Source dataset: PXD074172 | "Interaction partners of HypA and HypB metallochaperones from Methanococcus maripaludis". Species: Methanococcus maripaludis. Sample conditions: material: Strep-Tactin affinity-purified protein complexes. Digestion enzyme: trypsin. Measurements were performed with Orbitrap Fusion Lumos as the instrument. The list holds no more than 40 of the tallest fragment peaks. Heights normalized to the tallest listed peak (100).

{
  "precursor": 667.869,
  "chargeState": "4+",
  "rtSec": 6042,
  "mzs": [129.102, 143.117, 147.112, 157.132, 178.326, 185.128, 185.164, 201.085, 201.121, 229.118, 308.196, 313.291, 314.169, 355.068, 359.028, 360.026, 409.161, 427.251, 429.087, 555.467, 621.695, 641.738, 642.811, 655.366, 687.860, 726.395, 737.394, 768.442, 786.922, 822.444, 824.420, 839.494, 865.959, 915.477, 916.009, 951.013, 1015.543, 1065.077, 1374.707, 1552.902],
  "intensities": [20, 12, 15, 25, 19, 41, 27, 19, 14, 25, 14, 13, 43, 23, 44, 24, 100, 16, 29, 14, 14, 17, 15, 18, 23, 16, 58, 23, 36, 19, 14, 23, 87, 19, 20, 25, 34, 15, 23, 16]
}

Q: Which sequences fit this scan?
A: LAEIIVEAVSAVVDDEGKVDKDLIK - very high

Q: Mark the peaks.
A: [(147.112, "y1"), (1374.707, "y12"), (687.860, "y12^2+"), (737.394, "y13^2+"), (786.922, "y14^2+"), (822.444, "y15^2+"), (865.959, "y16^2+"), (951.013, "y18^2+"), (1015.543, "y19^2+"), (1065.077, "y20^2+"), (185.128, "b2"), (314.169, "b3"), (427.251, "b4"), (768.442, "b7"), (839.494, "b8"), (129.102, "y1-18"), (157.132, "a2"), (201.085, "internal AE"), (201.121, "internal VE-28"), (229.118, "internal VE")]

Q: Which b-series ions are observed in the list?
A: b2, b3, b4, b7 and b8.

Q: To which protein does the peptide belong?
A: Thermosome subunit (H0S71_04300, A0A7J9S155), residues 170 to 194 (shared; other genes: 1).

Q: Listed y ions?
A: y1, y12, y13, y14, y15, y16, y18, y19 and y20.